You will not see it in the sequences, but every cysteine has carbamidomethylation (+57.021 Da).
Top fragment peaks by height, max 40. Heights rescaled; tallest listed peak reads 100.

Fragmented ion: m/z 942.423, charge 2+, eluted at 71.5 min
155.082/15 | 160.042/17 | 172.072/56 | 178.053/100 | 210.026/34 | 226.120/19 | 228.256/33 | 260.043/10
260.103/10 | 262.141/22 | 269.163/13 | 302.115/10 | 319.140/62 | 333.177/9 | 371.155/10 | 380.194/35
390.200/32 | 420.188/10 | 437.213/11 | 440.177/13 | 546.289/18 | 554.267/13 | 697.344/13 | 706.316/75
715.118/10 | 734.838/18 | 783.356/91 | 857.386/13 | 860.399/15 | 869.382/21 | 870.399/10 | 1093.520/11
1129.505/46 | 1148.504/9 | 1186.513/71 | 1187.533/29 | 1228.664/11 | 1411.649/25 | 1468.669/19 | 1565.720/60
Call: NGFPGPQGPYYCGVGADK
Chance of being right: 99%
Theoretical neutral mass: 1882.8308 Da | Intensity explained: 65% | Bonds covered: 12 of 17 | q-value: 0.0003 | Precursor neutral mass: 1882.831 Da | Residues whose order the peaks leave open: N1-G2, P6-Q7, P9-Y10, G13-V14, D17-K18
Matched peaks: y15 2+ at 783.356, y7 at 706.316, y11 at 1186.513, b3 at 319.140, y15 at 1565.720, b2 at 172.072, y10 at 1129.505, int PGPQ at 380.194, y4 at 390.200, y13 at 1411.649, y2 at 262.141, y8 at 869.382, int PQ at 226.120, y14 at 1468.669, y6 at 546.289, y14 2+ at 734.838, int PG at 155.082, int PGPQG at 437.213, b3-NH3 at 302.115, y3 at 333.177

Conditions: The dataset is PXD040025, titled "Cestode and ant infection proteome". Taxon: Temnothorax nylanderi. The proteins had been digested by trypsin. Note that the data were acquired on Q Exactive HF with HCD fragmentation.